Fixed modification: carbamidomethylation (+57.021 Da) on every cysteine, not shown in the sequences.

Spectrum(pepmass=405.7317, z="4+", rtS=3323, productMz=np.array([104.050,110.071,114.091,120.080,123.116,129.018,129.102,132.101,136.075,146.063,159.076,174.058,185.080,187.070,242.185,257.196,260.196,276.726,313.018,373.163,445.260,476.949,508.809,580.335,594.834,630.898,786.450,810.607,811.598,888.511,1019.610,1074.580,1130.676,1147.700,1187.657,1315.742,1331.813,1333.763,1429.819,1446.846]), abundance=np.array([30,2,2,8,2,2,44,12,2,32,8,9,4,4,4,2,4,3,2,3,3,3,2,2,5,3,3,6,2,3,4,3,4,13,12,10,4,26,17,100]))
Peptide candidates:
1. [Acetyl]-MDAIKKKMQMLKL | 0.99
Formula: C71H130N18O18S3
Bonds covered: 7 of 12
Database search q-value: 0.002
Residues whose order the peaks leave open: K6-L11
Ions assigned: 1446.846 y(12); 146.063 a(1); 104.050 immonium M; 1429.819 y(12)-NH3; 1147.700 y(9); 132.101 y(1); 174.058 b(1); 159.076 int. DA-CO; 1331.813 y(11); 260.196 y(2); 1019.610 y(8); 187.070 int. DA; 242.185 y(2)-H2O; 1130.676 y(9)-NH3; 630.898 y(10) 2+; 257.196 int. KK; 114.091 y(1)-H2O

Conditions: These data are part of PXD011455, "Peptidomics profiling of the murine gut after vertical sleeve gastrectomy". organism=Mus musculus. Conditions of this sample: extract: 80% acetonitrile supernatant, HLB solid phase extraction, reduced and alkylated peptides. No enzymatic digestion preceded the measurement of these peptides. Source instrument: Q Exactive.